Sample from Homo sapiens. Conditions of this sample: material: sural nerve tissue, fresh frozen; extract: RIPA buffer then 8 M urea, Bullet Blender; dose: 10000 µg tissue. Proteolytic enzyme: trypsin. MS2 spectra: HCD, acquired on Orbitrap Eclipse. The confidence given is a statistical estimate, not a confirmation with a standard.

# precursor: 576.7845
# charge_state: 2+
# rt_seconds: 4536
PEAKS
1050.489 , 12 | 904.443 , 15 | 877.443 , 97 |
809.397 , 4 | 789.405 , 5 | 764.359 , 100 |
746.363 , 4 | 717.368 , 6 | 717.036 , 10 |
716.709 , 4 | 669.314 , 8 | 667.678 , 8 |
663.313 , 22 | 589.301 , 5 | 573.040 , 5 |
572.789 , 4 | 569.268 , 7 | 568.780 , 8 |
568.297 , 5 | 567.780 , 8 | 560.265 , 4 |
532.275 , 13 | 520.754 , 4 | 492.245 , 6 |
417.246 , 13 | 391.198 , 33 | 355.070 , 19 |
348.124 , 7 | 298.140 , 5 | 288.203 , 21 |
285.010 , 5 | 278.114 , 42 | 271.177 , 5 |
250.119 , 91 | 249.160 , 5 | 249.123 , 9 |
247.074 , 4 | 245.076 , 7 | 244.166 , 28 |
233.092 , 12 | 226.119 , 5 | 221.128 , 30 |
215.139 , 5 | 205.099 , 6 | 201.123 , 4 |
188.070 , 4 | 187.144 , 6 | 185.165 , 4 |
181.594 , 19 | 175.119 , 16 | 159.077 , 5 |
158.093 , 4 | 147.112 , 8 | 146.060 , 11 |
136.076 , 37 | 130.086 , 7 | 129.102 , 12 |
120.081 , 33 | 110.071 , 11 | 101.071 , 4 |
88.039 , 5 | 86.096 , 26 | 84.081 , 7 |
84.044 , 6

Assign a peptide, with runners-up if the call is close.
- TFDSIVMDPK: confident, 99%

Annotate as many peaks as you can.
120.081 immonium F; 221.128 a2; 244.166 y2; 86.096 immonium L/I; 904.443 y8; 129.102 y1-H2O; 249.123 b2; 147.112 y1; 567.780 prec-H2O²⁺; 130.086 y1-NH3; 84.081 immonium K-NH3; 88.039 immonium D; 589.301 y5
Likely co-fragmented peptide: NYITMDELR (2+), giving 175.119 y1; 278.114 b2; 288.203 y2; 391.198 b3; 417.246 y3; 492.245 b4; 532.275 y4; 663.313 y5; 764.359 y6; 877.443 y7